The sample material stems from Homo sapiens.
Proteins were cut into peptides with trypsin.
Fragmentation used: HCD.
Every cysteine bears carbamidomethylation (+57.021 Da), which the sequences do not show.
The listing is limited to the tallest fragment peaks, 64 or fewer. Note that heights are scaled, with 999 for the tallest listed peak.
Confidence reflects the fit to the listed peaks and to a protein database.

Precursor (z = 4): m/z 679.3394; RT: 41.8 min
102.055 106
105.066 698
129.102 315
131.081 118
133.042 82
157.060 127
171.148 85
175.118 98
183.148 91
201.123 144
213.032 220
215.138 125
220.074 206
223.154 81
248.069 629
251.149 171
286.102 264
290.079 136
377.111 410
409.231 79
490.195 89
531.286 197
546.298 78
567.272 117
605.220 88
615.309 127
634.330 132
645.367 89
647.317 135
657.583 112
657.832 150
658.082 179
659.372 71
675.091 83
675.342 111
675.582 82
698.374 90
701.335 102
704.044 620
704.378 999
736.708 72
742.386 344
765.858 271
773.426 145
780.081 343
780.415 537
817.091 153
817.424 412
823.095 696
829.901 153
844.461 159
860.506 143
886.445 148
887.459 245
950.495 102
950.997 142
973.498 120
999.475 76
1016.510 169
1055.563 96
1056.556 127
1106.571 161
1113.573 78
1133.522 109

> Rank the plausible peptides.
  SCEIDPIKLKEGDNVENNKENLR (99%)

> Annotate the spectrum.
y18+++ isotope (704.378); y21+++ (823.095); b2 (248.069); y18+++ (704.044); y20+++ isotope (780.415); b3 (377.111); y19+++ (742.386); y20+++ (780.081); y13++ (765.858); y7 (887.459); a2 (220.074); y4 (531.286); y22++++ 2nd isotope (658.082); y8 (1016.510); y14++ (829.901); y22++++ isotope (657.832); y15++ (886.445); y6 (773.426); y16++ isotope (950.997); int(CE) (290.079); y10++ (615.309); y22++++ (657.583); E immonium (102.055); y16++ (950.495); y12++ (701.335); y1 (175.118); y18++ (1055.563); b4 (490.195); b5 (605.220); C(cam) immonium (133.042); y8-NH3 (999.475)